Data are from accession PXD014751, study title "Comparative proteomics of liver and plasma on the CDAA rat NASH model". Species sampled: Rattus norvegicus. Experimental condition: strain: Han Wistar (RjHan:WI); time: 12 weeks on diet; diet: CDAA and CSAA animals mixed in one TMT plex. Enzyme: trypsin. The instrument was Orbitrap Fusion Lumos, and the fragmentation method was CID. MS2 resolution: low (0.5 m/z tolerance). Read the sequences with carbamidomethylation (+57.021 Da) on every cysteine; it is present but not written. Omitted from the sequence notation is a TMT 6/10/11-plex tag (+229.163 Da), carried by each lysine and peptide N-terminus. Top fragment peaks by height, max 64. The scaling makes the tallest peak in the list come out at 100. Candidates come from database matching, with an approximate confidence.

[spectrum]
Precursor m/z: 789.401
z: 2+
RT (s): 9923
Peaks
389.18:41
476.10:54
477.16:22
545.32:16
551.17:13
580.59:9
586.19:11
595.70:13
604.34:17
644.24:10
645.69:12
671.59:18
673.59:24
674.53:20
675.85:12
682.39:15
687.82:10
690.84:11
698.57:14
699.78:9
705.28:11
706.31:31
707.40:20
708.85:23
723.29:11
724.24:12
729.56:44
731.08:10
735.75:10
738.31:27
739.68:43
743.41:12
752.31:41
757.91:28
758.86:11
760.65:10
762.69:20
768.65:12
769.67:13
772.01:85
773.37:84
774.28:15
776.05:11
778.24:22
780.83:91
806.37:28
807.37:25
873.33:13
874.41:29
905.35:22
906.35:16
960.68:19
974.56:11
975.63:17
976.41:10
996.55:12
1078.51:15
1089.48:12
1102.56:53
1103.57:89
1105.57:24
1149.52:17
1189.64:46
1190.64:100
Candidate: SIGWVTTQSPESG (prob. 0.99)
Molecular formula: C66[13C]4H109N16[15N]O24; Monoisotopic mass: 1576.7936 Da; Share of listed intensity explained: 26%; Backbone bonds with an ion: 6 of 12; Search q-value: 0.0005; Neutral mass: 1576.787 Da; Specificity: one end was not made by the enzyme; Residues the ladder does not order: S1-W4, P10-G13
What each peak is: 389.18 -> y4, 476.10 -> y5, 604.34 -> y6, 705.28 -> y7, 806.37 -> y8, 905.35 -> y9, 974.56 -> b7, 1102.56 -> b8, 1189.64 -> b9, 586.19 -> y6-H2O, 780.83 -> prec-H2O++, 477.16 -> y5 13C, 906.35 -> y9 13C